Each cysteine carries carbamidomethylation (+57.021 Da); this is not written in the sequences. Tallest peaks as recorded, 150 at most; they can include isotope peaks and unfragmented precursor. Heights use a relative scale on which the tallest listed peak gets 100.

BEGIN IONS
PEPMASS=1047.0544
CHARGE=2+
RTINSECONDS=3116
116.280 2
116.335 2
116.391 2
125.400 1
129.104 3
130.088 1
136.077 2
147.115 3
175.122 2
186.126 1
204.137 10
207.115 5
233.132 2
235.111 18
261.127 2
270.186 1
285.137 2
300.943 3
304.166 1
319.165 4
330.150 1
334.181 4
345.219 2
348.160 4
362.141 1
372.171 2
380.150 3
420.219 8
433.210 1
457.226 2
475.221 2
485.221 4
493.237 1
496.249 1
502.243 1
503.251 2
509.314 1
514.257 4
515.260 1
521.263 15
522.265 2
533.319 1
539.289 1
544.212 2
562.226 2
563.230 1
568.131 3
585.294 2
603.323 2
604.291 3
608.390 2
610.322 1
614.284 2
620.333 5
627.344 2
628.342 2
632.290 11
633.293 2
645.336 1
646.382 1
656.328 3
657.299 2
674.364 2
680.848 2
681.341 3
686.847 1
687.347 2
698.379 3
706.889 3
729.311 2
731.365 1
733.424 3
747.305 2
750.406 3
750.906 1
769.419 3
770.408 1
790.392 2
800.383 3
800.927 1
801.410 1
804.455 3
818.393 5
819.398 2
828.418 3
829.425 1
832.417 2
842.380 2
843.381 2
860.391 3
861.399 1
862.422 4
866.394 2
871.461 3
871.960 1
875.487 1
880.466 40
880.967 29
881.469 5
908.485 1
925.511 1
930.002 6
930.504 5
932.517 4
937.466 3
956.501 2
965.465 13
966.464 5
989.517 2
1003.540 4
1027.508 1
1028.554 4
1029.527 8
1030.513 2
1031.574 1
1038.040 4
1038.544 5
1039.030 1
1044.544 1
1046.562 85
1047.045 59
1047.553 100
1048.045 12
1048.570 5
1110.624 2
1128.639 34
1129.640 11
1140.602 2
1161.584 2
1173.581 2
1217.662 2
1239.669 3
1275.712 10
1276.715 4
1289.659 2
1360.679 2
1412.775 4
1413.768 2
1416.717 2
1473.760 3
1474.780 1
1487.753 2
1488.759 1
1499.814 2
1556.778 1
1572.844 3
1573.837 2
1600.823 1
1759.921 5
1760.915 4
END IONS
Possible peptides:
  AYVPYSHFPVGAALVTTDGK (99%)
Modified residues: none | Molecular formula: C98H145N23O28 | Calculated mass: 2092.0629 Da | Precursor mass error: +14.9 ppm | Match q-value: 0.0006 | From protein: Cytidine deaminase (RAK27_04845, A0AAW9JZB8) | Protein positions: 22-41 | Precursor neutral mass: 2092.094 Da
Peak annotations:
mz,ion
147.115,y1
204.137,y2
319.165,y3
420.219,y4
521.263,y5
620.333,y6
733.424,y7
804.455,y8
875.487,y9
932.517,y10
1128.639,y12
1275.712,y13
1412.775,y14
706.889,y14++
1499.814,y15
750.406,y15++
1759.921,y17
880.466,y17++
930.002,y18++
235.111,b2
334.181,b3
818.393,b7
965.465,b8
1161.584,b10
1289.659,b12
1360.679,b13
680.848,b13++
1473.760,b14
1572.844,b15
129.104,y1-H2O
130.088,y1-NH3
186.126,y2-H2O
503.251,y5-H2O
1110.624,y12-H2O
698.379,y14-NH3++
871.461,y17-H2O++
800.383,b7-H2O
207.115,a2
937.466,a8
1038.040,parent-H2O++
233.132,int PY-CO
261.127,int PY
285.137,int HF
330.150,int PYS-H2O
348.160,int PYS
372.171,int SHF
485.221,int PYSH
509.314,int PVGAAL
632.290,int PYSHF
136.077,imm(Y)
522.265,y5 iso1
633.293,int PYSHF iso1
750.906,y15++ iso1
819.398,b7 iso1
871.960,y17-H2O++ iso1
880.967,y17++ iso1
881.469,y17++ iso2
930.504,y18++ iso1
966.464,b8 iso1
1038.544,parent-H2O++ iso1
1129.640,y12 iso1
1276.715,y13 iso1
1413.768,y14 iso1
1573.837,b15 iso1
1760.915,y17 iso1

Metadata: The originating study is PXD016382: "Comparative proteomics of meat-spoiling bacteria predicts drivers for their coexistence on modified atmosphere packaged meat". Recorded for this sample: material: bacterial cells; medium: meat simulation medium; time: exponential growth phase. The proteins had been digested by trypsin. The peptide ions were fragmented by HCD; the mass spectrometer was Q Exactive HF-X.